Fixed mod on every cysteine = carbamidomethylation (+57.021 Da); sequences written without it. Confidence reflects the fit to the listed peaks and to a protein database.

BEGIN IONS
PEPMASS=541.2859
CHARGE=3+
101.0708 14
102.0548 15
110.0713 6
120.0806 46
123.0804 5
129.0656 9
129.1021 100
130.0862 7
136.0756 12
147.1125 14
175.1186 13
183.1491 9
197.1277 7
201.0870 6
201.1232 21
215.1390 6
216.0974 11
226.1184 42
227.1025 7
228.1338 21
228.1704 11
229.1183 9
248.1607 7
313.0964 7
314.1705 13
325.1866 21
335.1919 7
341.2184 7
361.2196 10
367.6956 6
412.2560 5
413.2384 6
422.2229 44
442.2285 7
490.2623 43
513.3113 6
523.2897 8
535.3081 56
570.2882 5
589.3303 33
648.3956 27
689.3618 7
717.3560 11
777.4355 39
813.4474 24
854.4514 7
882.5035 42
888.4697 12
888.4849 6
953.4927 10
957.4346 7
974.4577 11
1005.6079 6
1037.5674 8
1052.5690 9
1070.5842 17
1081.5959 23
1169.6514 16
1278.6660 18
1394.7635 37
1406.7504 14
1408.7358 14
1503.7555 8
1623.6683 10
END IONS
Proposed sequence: TNKPQ[Deamidated]FQEIISSTK
Assignment confidence: moderate
Not ruled out: TN[Deamidated]KPQFQEIISSTK (very low)
Measured neutral mass: 1620.836 Da
Peak annotations for the first candidate:
| m/z | ion |
|---|---|
| 147.11 | y1 |
| 248.16 | y2 |
| 335.19 | y3 |
| 422.22 | y4 |
| 535.31 | y5 |
| 648.40 | y6 |
| 777.44 | y7 |
| 1052.57 | y9 |
| 1278.67 | y11 |
| 1406.75 | y12 |
| 216.10 | b2 |
| 570.29 | b5 |
| 717.36 | b6 |
| 974.46 | b8 |
| 129.10 | y1-H2O |
| 130.09 | y1-NH3 |
| 888.47 | y8-NH3 |
| 1503.76 | y13-NH3 |
| 957.43 | b8-NH3 |
| 689.36 | a6 |
| 101.07 | immonium Q |
| 102.05 | immonium E |
| 120.08 | immonium F |

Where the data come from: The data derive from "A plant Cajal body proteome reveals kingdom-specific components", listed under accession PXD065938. The origin of the sample is Nicotiana benthamiana. Sample conditions: material: leaf nuclear fractions and isolated Cajal bodies; extract: fluorescence-activated sorted nuclei and particles, crosslink reversed; method: label-free, Orbitrap Exploris 480, top20 HCD; pooled peak list. Proteins were subjected to digestion with trypsin. Multiply charged fragments may be listed at their singly charged m/z, since the data were charge-deconvoluted.